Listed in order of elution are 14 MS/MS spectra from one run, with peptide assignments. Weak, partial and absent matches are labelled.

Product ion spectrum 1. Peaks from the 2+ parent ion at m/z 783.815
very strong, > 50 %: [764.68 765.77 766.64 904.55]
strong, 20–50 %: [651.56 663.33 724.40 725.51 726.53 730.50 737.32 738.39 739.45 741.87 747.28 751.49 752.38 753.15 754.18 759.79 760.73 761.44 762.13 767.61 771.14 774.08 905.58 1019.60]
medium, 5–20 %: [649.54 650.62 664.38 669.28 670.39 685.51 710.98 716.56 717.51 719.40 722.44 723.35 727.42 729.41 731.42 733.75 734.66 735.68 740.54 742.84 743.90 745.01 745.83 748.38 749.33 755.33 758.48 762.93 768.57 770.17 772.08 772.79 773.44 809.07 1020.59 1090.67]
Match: no confident match

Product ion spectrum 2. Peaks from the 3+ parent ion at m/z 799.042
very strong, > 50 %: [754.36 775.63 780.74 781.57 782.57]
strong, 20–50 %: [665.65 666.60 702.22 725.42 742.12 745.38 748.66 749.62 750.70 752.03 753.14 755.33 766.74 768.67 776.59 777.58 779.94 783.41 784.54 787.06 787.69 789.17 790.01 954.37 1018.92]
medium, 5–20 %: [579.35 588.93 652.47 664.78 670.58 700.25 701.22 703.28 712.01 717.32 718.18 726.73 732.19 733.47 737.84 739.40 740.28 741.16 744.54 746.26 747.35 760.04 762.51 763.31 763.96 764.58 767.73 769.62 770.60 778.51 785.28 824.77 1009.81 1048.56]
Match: GSTIETEQKEDKGEDSEPVTSK with an M+1 precursor (long shot); alternatively GSTIETEQ[+0.9840]KEDKGEDSEPVTSK (long shot)
The extra dalton could be deamidation or an isotope peak.
Marked peaks for the leading candidate:
747.35: y7
1048.56: y10
588.93: y11 2+
779.94: y21 3+
718.18: b7

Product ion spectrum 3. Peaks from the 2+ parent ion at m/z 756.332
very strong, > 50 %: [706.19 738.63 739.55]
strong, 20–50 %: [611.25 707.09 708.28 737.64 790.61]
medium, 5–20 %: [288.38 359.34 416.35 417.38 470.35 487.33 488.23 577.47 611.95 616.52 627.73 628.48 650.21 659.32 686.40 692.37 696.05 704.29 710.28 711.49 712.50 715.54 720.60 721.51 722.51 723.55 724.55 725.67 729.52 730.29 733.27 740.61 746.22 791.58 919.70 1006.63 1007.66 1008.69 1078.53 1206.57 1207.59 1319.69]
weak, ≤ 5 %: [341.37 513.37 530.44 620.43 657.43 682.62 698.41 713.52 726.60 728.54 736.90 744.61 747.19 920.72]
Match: EQTM[+15.9949]SEC[+71.0371]EAGALR (very likely)
Cleavages seen: 8 of 12
Organism: Homo sapiens
Marked peaks:
288.38: y2
416.35: y4
487.33: y5
616.52: y6
790.61: y7
919.70: y8
1006.63: y9
577.47: y10 2+
722.51: b6
470.35: y5-NH3
1078.53: b9-H2O
1206.57: b11-H2O
1319.69: b12-H2O
417.38: y4 iso1
791.58: y7 iso1
920.72: y8 iso1
1007.66: y9 iso1

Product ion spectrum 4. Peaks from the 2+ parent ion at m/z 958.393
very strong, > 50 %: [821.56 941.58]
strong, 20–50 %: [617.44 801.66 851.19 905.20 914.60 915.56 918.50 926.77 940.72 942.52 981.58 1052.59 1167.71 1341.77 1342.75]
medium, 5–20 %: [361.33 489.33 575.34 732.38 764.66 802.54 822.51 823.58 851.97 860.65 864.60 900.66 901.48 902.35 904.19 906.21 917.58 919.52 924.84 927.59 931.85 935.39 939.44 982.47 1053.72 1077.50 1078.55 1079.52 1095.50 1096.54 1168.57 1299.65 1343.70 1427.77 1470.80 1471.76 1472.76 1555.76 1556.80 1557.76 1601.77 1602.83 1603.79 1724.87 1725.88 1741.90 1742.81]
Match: NTVMEC[+71.0371]DAC[+57.0215]GM[+15.9949]QQSVR (very likely)
Cleavages seen: 13 of 15
Organism: Homo sapiens
Marked peaks:
361.33: y3
489.33: y4
617.44: y5
764.66: y6
821.56: y7
981.58: y8
1052.59: y9
1167.71: y10
1341.77: y11
1470.80: y12
1601.77: y13
801.66: y13 2+
851.19: y14 2+
575.34: b5
864.60: b7
935.39: b8
1095.50: b9
1299.65: b11
1427.77: b12
1555.76: b13
1741.90: b15
732.38: b6-NH3
917.58: b8-H2O
918.50: b8-NH3
1077.50: b9-H2O
1078.55: b9-NH3
1724.87: b15-NH3
822.51: y7 iso1
919.52: b8-NH3 iso1
982.47: y8 iso1
1053.72: y9 iso1
1079.52: b9-NH3 iso1
1096.54: b9 iso1
1168.57: y10 iso1
1342.75: y11 iso1
1471.76: y12 iso1
1556.80: b13 iso1
1602.83: y13 iso1
1725.88: b15-NH3 iso1
1742.81: b15 iso1

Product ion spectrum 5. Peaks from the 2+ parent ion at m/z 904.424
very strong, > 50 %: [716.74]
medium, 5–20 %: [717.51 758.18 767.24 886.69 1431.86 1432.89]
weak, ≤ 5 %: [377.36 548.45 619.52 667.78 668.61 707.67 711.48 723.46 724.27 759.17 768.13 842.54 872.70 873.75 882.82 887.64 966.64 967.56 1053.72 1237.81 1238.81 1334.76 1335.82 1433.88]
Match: C[+71.0371]TTPPPSSGPTYQC[+57.0215]LK (likely)
Marked peaks:
548.45: y4
711.48: y5
966.64: y8
1053.72: y9
1334.76: y12
1431.86: y13
716.74: y13 2+
767.24: y14 2+
377.36: b3
668.61: b6
842.54: b8
758.18: y14-H2O 2+
967.56: y8 iso1
1335.82: y12 iso1
1432.89: y13 iso1

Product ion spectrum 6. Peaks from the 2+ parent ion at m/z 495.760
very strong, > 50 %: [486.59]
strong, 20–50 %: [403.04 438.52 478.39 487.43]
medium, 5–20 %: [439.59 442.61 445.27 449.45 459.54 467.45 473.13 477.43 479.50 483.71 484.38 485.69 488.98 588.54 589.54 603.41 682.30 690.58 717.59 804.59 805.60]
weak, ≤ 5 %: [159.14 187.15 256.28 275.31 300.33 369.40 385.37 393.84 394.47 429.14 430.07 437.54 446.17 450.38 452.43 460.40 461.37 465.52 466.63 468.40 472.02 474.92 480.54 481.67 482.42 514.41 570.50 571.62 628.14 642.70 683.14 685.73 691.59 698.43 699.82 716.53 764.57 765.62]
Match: DASEEAIKK (near certain)
Cleavages seen: 7 of 8
Organism: Homo sapiens
Peptide ends: one end was not made by the enzyme
Marked peaks:
275.31: y2
459.54: y4
588.54: y5
717.59: y6
804.59: y7
403.04: y7 2+
438.52: y8 2+
187.15: b2
603.41: b6
716.53: b7
570.50: y5-H2O
256.28: b3-H2O
385.37: b4-H2O
514.41: b5-H2O
698.43: b7-H2O
159.14: a2
486.59: prec-H2O 2+
805.60: y7 iso1

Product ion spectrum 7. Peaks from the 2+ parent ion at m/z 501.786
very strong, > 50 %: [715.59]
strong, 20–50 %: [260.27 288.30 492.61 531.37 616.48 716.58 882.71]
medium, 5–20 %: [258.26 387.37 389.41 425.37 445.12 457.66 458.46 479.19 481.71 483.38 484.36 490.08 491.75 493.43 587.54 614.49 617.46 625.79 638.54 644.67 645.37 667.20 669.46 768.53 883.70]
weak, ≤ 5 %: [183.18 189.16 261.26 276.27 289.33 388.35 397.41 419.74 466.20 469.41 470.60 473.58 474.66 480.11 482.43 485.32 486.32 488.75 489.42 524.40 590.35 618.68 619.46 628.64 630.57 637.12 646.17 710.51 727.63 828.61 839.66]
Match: C[+71.0371]LVNLIEK (very likely)
Cleavages seen: 4 of 7
Organism: Homo sapiens
Marked peaks:
276.27: y2
389.41: y3
616.48: y5
715.59: y6
288.30: b2
387.37: b3
614.49: b5
727.63: b6
258.26: y2-H2O
483.38: b4-H2O
710.51: b6-NH3
839.66: b7-NH3
260.27: a2
388.35: b3 iso1
617.46: y5 iso1
716.58: y6 iso1

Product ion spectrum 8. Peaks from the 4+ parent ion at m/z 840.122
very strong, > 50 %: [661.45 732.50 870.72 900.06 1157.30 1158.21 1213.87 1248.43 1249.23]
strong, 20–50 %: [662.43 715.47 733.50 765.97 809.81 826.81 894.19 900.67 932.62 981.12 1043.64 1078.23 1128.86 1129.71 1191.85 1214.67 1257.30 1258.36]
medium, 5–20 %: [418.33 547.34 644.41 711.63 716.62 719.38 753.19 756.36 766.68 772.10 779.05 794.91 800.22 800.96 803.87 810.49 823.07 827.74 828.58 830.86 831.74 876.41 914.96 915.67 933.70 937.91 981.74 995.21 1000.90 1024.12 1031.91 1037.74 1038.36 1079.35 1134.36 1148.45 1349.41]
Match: MVQEQC[+71.0371]C[+57.0215]HSQLEELHC[+57.0215]ATGISLANEQDR (long shot)
Marked peaks:
418.33: y3
547.34: y4
661.45: y5
732.50: y6
932.62: y8
1000.90: y25 3+
894.19: b14 2+
1078.23: b17 2+
719.38: b17 3+
1128.86: b18 2+
1157.30: b19 2+
1213.87: b20 2+
809.81: b20 3+
1257.30: b21 2+
876.41: b22 3+
1349.41: b23 2+
900.06: b23 3+
981.12: b25 3+
644.41: y5-NH3
715.47: y6-NH3
662.43: y5 iso1
716.62: y6-NH3 iso1
733.50: y6 iso1
933.70: y8 iso1

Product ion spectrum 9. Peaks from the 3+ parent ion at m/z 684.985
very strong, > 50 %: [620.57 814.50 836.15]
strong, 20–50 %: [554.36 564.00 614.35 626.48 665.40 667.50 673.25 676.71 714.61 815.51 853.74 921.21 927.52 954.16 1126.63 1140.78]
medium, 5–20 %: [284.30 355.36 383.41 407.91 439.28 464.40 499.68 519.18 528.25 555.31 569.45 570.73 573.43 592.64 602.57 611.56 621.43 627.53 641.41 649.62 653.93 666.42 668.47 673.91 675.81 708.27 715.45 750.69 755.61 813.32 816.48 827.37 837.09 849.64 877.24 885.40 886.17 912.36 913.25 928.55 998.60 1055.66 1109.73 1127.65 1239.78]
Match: VLAVN[+0.9840]QENEQLMEDYEK (likely); alternatively VLAVNQ[+0.9840]ENEQLMEDYEK (long shot)
The fragments leave the site open.
Organism: Homo sapiens
Marked peaks for the leading candidate:
439.28: y3
554.36: y4
814.50: y6
407.91: y6 2+
927.52: y7
464.40: y7 2+
1055.66: y8
528.25: y8 2+
714.61: y11 2+
836.15: y13 2+
885.40: y14 2+
921.21: y15 2+
284.30: b3
383.41: b4
626.48: b6
755.61: b7
998.60: b9
1126.63: b10
564.00: b10 2+
1239.78: b11
620.57: b11 2+
750.69: b13 2+
954.16: b16 2+
665.40: y5-H2O
1109.73: b10-NH3
611.56: b11-H2O 2+
355.36: a4
555.31: y4 iso1
627.53: b6 iso1
815.51: y6 iso1
928.55: y7 iso1
1127.65: b10 iso1

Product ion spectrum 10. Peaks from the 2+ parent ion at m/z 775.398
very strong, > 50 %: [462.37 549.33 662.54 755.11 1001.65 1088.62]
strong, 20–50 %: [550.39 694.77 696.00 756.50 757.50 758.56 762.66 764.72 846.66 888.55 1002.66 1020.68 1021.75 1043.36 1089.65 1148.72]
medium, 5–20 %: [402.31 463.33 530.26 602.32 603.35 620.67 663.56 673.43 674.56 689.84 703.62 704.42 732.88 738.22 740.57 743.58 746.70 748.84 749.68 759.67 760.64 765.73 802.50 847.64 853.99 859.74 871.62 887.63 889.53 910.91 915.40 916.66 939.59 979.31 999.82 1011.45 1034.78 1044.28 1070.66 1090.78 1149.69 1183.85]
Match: GC[+57.0215]ALQC[+71.0371]AILSPAFK (likely)
Marked peaks:
462.37: y4
549.33: y5
662.54: y6
846.66: y8
1020.68: y9
1148.72: y10
402.31: b4
530.26: b5
704.42: b6
888.55: b8
1001.65: b9
1088.62: b10
758.56: y7-NH3
1070.66: b10-H2O
463.33: y4 iso1
550.39: y5 iso1
663.56: y6 iso1
759.67: y7-NH3 iso1
847.64: y8 iso1
889.53: b8 iso1
1002.66: b9 iso1
1021.75: y9 iso1
1089.65: b10 iso1
1149.69: y10 iso1

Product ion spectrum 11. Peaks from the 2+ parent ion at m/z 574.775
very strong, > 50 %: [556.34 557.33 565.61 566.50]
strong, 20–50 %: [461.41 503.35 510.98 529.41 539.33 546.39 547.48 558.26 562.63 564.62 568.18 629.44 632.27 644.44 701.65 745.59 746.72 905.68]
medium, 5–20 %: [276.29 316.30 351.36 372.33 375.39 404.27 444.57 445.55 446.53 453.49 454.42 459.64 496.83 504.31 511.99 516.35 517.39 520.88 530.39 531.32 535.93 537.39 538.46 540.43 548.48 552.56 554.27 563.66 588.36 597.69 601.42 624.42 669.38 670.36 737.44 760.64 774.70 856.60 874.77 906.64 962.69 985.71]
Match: WGC[+57.0215]LEQVEK (near certain)
Cleavages seen: 7 of 8
Organism: Homo sapiens
Peptide ends: one end was not made by the enzyme
Marked peaks:
276.29: y2
375.39: y3
503.35: y4
632.27: y5
745.59: y6
905.68: y7
453.49: y7 2+
962.69: y8
404.27: b3
517.39: b4
565.61: prec-H2O 2+
504.31: y4 iso1
906.64: y7 iso1

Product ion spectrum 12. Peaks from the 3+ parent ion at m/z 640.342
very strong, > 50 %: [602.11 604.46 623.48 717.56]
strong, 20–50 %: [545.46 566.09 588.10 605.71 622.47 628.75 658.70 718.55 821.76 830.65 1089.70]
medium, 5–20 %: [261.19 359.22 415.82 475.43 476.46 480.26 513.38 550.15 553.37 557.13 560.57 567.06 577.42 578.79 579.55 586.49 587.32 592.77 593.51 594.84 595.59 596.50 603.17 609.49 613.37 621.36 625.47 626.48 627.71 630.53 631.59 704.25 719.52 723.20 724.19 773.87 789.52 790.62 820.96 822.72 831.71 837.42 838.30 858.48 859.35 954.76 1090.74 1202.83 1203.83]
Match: VGLNELYN[+0.9840]GQILETIGGK (very likely); alternatively VGLNELYNGQ[+0.9840]ILETIGGK (long shot)
The fragments leave the site open.
Cleavages seen: 10 of 17
Organism: Homo sapiens
Marked peaks for the leading candidate:
261.19: y3
475.43: y5
604.46: y6
717.56: y7
830.65: y8
480.26: y9 2+
566.09: y11 2+
704.25: y13 2+
513.38: b5
626.48: b6
789.52: b7
1089.70: b10
545.46: b10 2+
1202.83: b11
602.11: b11 2+
658.70: b12 2+
723.20: b13 2+
858.48: b16 2+
586.49: y6-H2O
609.49: b6-NH3
718.55: y7 iso1
831.71: y8 iso1
1090.74: b10 iso1
1203.83: b11 iso1

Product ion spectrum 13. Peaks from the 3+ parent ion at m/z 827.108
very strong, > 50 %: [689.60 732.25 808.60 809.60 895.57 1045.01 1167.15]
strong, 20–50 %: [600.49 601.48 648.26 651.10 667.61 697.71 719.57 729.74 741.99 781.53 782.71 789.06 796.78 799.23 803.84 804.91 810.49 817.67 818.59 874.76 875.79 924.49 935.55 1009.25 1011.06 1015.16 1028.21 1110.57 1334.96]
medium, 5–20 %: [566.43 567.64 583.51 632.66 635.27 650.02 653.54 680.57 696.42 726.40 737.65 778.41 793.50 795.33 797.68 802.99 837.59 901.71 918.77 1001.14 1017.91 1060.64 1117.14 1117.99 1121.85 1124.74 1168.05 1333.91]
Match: no reliable match

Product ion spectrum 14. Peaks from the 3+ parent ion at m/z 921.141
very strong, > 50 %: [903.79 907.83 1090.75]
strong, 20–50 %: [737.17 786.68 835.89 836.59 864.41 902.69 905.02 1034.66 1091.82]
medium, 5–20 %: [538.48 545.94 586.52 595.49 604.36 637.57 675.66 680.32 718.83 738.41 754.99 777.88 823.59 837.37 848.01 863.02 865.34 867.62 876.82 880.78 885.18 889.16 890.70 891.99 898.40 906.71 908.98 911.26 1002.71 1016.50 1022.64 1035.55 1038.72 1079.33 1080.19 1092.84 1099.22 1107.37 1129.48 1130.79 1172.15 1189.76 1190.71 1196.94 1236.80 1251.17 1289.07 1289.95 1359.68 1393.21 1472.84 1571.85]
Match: SQDATSSSAAQPEVIVVPLYLVNTDR with an M+1 precursor (very likely)
Cleavages seen: 8 of 25
Organism: Homo sapiens
Marked peaks:
604.36: y5
880.78: y7
1090.75: y9
545.94: y9 2+
1189.76: y10
595.49: y10 2+
1289.07: y11
864.41: y15 2+
1034.66: b11
1359.68: b14
680.32: b14 2+
1472.84: b15
737.17: b15 2+
1571.85: b16
786.68: b16 2+
835.89: b17 2+
1022.64: b20 2+
1079.33: b21 2+
586.52: y5-H2O
1016.50: b11-H2O
1035.55: b11 iso1
1091.82: y9 iso1
1190.71: y10 iso1

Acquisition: Origin (species): Homo sapiens. Sample conditions: material: carotid atherosclerotic plaque tissue; clinical group: carotid atherosclerosis; method: SDS-PAGE in-gel tryptic digest, label-free LC-MS/MS; fraction: gel band 5. The protease here was trypsin. Fragment ions were generated by CID. Fragment masses are of low resolution, good to about 0.5 m/z.